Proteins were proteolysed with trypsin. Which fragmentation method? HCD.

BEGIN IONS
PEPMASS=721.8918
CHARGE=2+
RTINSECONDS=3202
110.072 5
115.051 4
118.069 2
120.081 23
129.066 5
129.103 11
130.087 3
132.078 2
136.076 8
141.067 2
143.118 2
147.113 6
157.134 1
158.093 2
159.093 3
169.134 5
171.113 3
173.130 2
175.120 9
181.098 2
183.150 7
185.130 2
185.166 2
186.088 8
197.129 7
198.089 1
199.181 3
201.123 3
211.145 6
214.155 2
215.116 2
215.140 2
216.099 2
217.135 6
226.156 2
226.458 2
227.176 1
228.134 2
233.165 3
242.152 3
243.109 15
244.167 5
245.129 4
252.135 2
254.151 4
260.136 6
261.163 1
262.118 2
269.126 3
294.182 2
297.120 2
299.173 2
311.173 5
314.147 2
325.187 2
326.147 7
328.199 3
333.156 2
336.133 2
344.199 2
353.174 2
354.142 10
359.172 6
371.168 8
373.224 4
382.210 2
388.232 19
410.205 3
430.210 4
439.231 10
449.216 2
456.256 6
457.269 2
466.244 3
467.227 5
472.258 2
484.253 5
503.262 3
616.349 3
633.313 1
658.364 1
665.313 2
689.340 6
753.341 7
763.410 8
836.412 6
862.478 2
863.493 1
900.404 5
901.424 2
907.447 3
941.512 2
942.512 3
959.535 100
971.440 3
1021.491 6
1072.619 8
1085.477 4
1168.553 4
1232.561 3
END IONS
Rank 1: GAGGQIPVFLDGGVR [very high]
Modifications: none
Elemental formula: C64H103N19O19
Theoretical neutral mass: 1441.7678 Da
Bonds covered: 11 of 14
Order not shown by the fragments: G1-A2, G12-V14
Labelled peaks:
y1+ 175.120
y4+ 388.232
y5+ 503.262
y6+ 616.349
y7+ 763.410
y7++ 382.210
y8+ 862.478
y9+ 959.535
y10+ 1072.619
b2+ 129.066
b3+ 186.088
b4+ 243.109
b5+ 371.168
b6+ 484.253
y9-NH3+ 942.512
b5-NH3+ 354.142
b6-H2O+ 466.244
b6-NH3+ 467.227
a3+ 158.093
a4+ 215.116
a6+ 456.256
int(GG) 115.051
int(PV-CO) 169.134
int(PV) 197.129
int(QI-CO) 214.155
int(FL-CO) 233.165
int(QI) 242.152
int(FL) 261.163
int(GQI) 299.173
int(AGGQ) 314.147
int(PVF) 344.199
imm(F) 120.081
Looks chimeric with: LPFNAFGTMAM(ox)AR, 2+, precursor 721.85. Ions: b2+ 211.145, b4+ 472.258, y7+ 753.341, y8+ 900.404, y11+ 1232.561